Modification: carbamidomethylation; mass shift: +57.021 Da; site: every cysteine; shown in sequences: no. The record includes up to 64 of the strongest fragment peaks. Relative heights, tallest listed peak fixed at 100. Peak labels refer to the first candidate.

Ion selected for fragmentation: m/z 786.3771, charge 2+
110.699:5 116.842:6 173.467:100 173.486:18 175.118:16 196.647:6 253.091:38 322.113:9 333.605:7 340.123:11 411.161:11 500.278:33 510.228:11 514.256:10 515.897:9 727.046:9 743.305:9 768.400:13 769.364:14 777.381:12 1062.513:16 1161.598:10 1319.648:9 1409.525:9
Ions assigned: 253.091 -> b2, 322.113 -> b3-H2O, 340.123 -> b3, 411.161 -> b4, 500.278 -> y5, 510.228 -> b5, 777.381 -> precursor-H2O++, 1062.513 -> y10, 1161.598 -> y11, 1319.648 -> y13
Candidate: DHSAVTCSLTPQGAK
Confidence: strong
Alternatives: none
Formula: C64H106N20O24S
Calculated monoisotopic mass: 1570.7410 Da
Mass error: -0.8 ppm
Backbone bonds with an ion: 5 of 14
Precursor neutral mass: 1570.740 Da
Order taken from the database: D1-H2, T6-T10, P11-K15

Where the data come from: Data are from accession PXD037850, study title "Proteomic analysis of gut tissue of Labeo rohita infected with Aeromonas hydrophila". Derived from Labeo rohita. The protease used was trypsin. Data were collected with HCD fragmentation on Orbitrap Fusion.